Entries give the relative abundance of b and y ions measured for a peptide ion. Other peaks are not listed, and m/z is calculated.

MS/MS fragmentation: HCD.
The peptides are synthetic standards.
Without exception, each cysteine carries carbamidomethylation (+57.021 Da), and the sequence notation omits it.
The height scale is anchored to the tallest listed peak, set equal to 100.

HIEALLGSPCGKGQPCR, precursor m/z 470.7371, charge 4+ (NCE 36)
175.119	26	y1
216.605	6	y3++
226.119	3	b4++
251.150	52	b2
335.150	7	y2
353.832	17	y9+++
373.192	2	y6++
380.193	28	b3
401.703	8	y7++
432.202	64	y3
451.230	100	b4
481.718	54	y8++
530.245	89	y9++
560.261	10	y4
564.314	91	b5
573.761	11	y10++
602.271	20	y11++
617.282	74	y5
677.398	2	b6
734.420	11	b7
745.377	18	y6
802.399	65	y7
962.430	33	y8
1059.482	10	y9

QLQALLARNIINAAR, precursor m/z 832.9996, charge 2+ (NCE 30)
175.119	100	y1
242.150	20	b2
370.208	20	b3
431.236	9	y4
441.246	20	b4
544.320	11	y5
554.330	7	b5
657.404	9	y6
771.447	34	y7
894.552	8	b8
1121.679	8	b10
1234.763	9	b11
1490.880	38	b14

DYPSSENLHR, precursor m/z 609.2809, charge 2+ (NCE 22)
175.119	1	y1
279.098	5	b2
312.178	1	y2
376.150	1	b3
378.193	1	y6++
421.709	1	y7++
425.262	1	y3
463.182	1	b4
470.236	100	y8++
539.305	1	y4
551.767	11	y9++
668.347	1	y5
679.257	1	b6
755.379	3	y6
842.411	4	y7
906.384	1	b8
939.464	14	y8
1043.443	1	b9

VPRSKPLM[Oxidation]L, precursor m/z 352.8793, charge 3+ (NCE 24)
132.102	8	y1
197.128	1	b2
279.137	3	y2
333.208	1	b6++
389.750	3	b7++
392.221	1	y3
430.755	1	y7++
463.268	9	b8++
479.281	100	y8++
489.274	2	y4
568.357	1	b5
665.409	1	b6
704.401	1	y6

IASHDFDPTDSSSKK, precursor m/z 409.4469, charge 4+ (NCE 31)
147.113	18	y1
185.128	10	b2
205.113	1	b4++
225.140	4	y4++
262.627	2	b5++
268.656	17	y5++
275.208	13	y2
283.815	5	y8+++
322.158	6	y9+++
326.169	7	y6++
336.161	1	b6++
362.240	20	y3
376.693	3	y7++
393.674	28	b7++
409.219	6	b4
425.219	52	y8++
449.272	34	y4
455.209	1	y12+++
482.733	4	y9++
484.220	5	y13+++
507.899	4	y14+++
524.246	6	b5
536.304	61	y5
613.780	1	y11++
651.331	100	y6
671.315	4	b6
682.310	3	y12++
752.378	43	y7
786.342	27	b7
849.431	14	y8
964.458	1	y9

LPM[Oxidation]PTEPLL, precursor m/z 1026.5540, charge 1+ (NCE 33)
132.102	1	y1
211.144	48	b2
245.186	19	y2
342.239	100	y3
358.180	25	b3
455.232	6	b4
471.281	13	y4
556.280	15	b5
669.382	76	y6
685.323	52	b6
782.375	5	b7
816.417	3	y7
895.459	8	b8
913.470	11	y8

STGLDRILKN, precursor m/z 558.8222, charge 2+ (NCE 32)
133.061	11	y1
189.087	37	b2
246.108	8	b3
261.156	37	y2
374.240	6	y3
464.782	25	y8++
515.306	18	y9++
630.321	23	b6
643.425	14	y5
743.405	38	b7
758.452	24	y6
856.489	100	b8
871.536	13	y7
928.557	92	y8
984.584	14	b9